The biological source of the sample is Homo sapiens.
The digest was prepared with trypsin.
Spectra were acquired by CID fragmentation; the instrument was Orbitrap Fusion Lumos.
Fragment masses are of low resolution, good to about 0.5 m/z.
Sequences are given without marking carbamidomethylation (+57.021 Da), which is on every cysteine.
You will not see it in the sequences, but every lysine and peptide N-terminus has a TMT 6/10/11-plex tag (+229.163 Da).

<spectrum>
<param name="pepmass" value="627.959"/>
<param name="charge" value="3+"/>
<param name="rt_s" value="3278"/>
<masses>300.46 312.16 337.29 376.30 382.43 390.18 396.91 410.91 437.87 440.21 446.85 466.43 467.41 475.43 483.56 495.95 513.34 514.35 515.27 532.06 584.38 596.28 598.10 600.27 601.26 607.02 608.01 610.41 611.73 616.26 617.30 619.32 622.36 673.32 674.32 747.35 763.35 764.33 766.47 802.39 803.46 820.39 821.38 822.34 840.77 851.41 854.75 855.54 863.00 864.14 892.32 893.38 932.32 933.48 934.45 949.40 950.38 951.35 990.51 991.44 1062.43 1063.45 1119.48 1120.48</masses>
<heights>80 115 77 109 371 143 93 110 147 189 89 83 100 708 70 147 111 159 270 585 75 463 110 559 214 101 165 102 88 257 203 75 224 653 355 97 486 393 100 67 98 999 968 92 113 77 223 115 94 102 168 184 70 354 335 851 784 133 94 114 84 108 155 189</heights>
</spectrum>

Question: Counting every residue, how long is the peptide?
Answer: 13 residues long.

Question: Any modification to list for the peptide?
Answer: No, none to report.

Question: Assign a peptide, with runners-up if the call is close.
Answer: CPEGFLGEYCQHR (confident, 99%)

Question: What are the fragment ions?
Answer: {"820.39": "b5", "949.40": "y7", "475.43": "y7(2+)", "673.32": "b4", "532.06": "y8(2+)", "600.27": "y4", "763.35": "y5", "382.43": "y5(2+)", "674.32": "b4+i", "933.48": "b6", "616.26": "b3", "601.26": "y4+i", "440.21": "y3", "892.32": "y6", "1119.48": "b8", "495.95": "b7(2+)", "437.87": "y6-H2O(2+)", "390.18": "b1", "312.16": "y2", "467.41": "b6(2+)", "990.51": "b7", "446.85": "y6(2+)", "1062.43": "y8", "337.29": "b4(2+)", "932.32": "y7-NH3", "802.39": "b5-H2O"}

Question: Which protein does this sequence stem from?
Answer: NBPF family member NBPF26 (NBPF26, B4DH59), residues 53 to 65 (shared; other genes: 5).

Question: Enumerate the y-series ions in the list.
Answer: y2, y3, y4, y5, y6, y7 and y8.